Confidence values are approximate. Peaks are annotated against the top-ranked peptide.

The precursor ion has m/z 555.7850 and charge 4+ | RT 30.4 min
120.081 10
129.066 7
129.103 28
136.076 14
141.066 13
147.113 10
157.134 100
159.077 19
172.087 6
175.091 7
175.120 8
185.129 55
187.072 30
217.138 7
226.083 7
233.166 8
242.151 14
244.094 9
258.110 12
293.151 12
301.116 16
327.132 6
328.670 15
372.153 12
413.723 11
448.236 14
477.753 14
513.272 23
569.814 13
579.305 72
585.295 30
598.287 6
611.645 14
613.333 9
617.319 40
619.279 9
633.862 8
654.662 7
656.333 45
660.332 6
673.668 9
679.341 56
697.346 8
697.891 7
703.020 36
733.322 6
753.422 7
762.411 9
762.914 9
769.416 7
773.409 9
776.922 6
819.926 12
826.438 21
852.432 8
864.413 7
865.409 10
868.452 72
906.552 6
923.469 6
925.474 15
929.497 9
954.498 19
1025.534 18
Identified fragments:
m/z 129.066: AG internal
m/z 157.134: a2
m/z 159.077: GE-CO internal
m/z 175.120: y1
m/z 185.129: b2
m/z 187.072: GE internal
m/z 226.083: EN-H2O internal
m/z 242.151: b3
m/z 244.094: EN internal
m/z 258.110: EQ internal
m/z 293.151: y4++
m/z 301.116: GEN internal
m/z 327.132: NPD internal
m/z 328.670: y5++
m/z 372.153: AGEN internal
m/z 413.723: y7++
m/z 448.236: y3
m/z 477.753: y9++
m/z 513.272: y10++
m/z 569.814: y11++
m/z 579.305: y16+++
m/z 585.295: y4
m/z 598.287: PDEQK internal
m/z 617.319: y17+++
m/z 633.862: y12++
m/z 656.333: y5
m/z 660.332: y18+++
m/z 679.341: y19+++
m/z 697.891: y13++
m/z 703.020: y20+++
m/z 762.411: y14++
m/z 762.914: y14++ M+1
m/z 769.416: y6
m/z 819.926: y15++
m/z 826.438: y7
m/z 868.452: y16++
m/z 925.474: y17++
m/z 954.498: y9
m/z 1025.534: y10
Interpretation: LAGENPDEQKIAGAGIAHC[Carbamidomethyl]LR (confidence 0.99)
Formula: C93H154N30O31S; Calculated mass: 2219.1117 Da; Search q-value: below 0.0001; Precursor neutral mass: 2219.111 Da

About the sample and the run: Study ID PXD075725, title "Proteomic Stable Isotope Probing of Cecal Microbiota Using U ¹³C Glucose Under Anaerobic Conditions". Proteins were digested with trypsin. MS2 spectra: HCD, acquired on Orbitrap Fusion Lumos.